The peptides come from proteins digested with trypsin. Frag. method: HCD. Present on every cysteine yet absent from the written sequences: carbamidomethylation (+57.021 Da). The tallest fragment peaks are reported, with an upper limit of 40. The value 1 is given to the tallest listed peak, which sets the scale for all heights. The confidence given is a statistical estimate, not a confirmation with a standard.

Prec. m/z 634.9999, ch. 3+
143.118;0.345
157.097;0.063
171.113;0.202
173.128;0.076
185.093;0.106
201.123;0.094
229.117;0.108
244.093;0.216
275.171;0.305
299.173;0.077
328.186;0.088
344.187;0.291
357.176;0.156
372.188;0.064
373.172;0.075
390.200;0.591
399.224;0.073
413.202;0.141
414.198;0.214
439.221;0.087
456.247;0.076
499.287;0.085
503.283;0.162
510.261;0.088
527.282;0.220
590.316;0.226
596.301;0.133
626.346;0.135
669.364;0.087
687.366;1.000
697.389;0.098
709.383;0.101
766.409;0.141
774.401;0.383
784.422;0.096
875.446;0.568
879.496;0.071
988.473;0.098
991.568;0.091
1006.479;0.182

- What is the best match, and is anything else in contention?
  AVQDLVASLMTSPSIN(deam)GAK
Confidence: confident, 98%

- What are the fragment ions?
  143.118 = a_2, 157.097 = internal SP-CO, 171.113 = b_2, 185.093 = internal SP, 201.123 = y_2-NH3, 229.117 = internal DL, 244.093 = internal QD, 275.171 = y_3, 299.173 = b_3, 328.186 = internal DLV, 344.187 = y_7++, 357.176 = internal QDL, 372.188 = y_4-H2O, 373.172 = y_4-NH3, 390.200 = y_4, 399.224 = internal DLVA, 413.202 = internal PSIN(deam), 414.198 = b_4, 456.247 = internal VQDL, 499.287 = a_5, 503.283 = y_5, 510.261 = b_5-NH3, 527.282 = b_5, 590.316 = y_6, 626.346 = b_6, 669.364 = y_7-H2O, 687.366 = y_7, 697.389 = b_7, 766.409 = b_8-H2O, 774.401 = y_8, 784.422 = b_8, 875.446 = y_9, 879.496 = b_9-H2O, 988.473 = y_10-H2O, 1006.479 = y_10

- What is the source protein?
  Penicillin-binding protein activator LpoB (B9G79_17215, A0A1Z3NCI4, Bdellovibrio bacteriovorus), residues 51 to 69.

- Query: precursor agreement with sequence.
  Compared with the calculated m/z (634.9996), the error amounts to +0.5 ppm.